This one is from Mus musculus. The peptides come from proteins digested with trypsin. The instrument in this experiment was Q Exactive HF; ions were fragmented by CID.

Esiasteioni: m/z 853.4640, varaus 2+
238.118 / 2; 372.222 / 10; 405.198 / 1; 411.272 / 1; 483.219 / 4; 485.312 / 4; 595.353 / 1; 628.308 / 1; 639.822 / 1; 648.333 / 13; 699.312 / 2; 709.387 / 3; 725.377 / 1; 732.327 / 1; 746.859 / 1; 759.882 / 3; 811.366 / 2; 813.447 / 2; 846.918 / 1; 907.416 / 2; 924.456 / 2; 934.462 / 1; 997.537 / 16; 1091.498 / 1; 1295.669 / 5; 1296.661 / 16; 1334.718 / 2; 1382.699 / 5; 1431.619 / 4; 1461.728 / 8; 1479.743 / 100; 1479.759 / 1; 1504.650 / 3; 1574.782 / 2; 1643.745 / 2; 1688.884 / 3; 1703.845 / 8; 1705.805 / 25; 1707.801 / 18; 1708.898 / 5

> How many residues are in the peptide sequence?
16 amino acid residues.

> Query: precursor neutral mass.
1704.913 Da, found by subtracting 1.00728 from the m/z and multiplying the difference by 2.

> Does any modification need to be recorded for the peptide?
No modification to report.

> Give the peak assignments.
y3	372.222
y4	485.312
y7	813.447
y9	997.537
y12	1295.669
y12^2	648.333
y13	1382.699
y14	1479.743
b6	595.353
b7	709.387
b13	1334.718
y6-NH3	725.377
y12-NH3^2	639.822
y14-H2O	1461.728

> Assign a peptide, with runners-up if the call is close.
LLPSPSNPSAQELPQK, 99%

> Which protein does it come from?
Adipocyte enhancer-binding protein 1 (Aebp1, Q640N1), residues 179 to 194.

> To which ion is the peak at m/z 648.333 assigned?
m/z 648.333 is due to y12^2, that is, the last 12 residues (PSNPSAQELPQK), charge 2+.